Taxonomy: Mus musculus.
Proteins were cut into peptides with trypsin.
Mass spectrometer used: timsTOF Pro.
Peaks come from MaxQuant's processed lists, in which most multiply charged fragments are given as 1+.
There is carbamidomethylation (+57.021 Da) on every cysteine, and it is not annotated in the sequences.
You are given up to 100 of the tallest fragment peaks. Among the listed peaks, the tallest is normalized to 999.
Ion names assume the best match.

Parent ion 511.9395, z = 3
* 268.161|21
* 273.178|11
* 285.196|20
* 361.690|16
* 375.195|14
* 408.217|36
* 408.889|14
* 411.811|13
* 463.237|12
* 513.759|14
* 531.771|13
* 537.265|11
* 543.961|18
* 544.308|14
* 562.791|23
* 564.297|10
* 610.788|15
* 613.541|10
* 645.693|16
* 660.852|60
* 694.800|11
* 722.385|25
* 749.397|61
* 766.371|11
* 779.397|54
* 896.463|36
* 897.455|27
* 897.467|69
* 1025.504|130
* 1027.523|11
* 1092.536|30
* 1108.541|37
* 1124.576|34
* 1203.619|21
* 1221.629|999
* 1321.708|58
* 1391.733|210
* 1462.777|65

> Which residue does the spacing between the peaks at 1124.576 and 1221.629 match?
The separation is 97.053, consistent with proline (P) at residue mass 97.053.

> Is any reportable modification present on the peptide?
Yes. Reportable: hydroxyisobutyrylation on K9.

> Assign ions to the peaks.
749.397 -> y5, 896.463 -> y6, 1025.504 -> y7, 1124.576 -> y8, 562.791 -> y8^2+, 1221.629 -> y9, 660.852 -> y10^2+, 1391.733 -> y11, 1462.777 -> y12, 1203.619 -> y9-H2O

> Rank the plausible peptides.
AAAVPVEFK[+86.0368]EHHL
Conf.: high
Next best: none close

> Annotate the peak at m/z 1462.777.
Assignment for m/z 1462.777: y12, i.e. the last 12 residues (AAVPVEFKEHHL), charge 1+.

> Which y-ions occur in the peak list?
y5, y6, y7, y8, y9, y10, y11 and y12.

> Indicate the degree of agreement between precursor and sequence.
With a calculated m/z of 511.9402, the error comes to -1.3 ppm.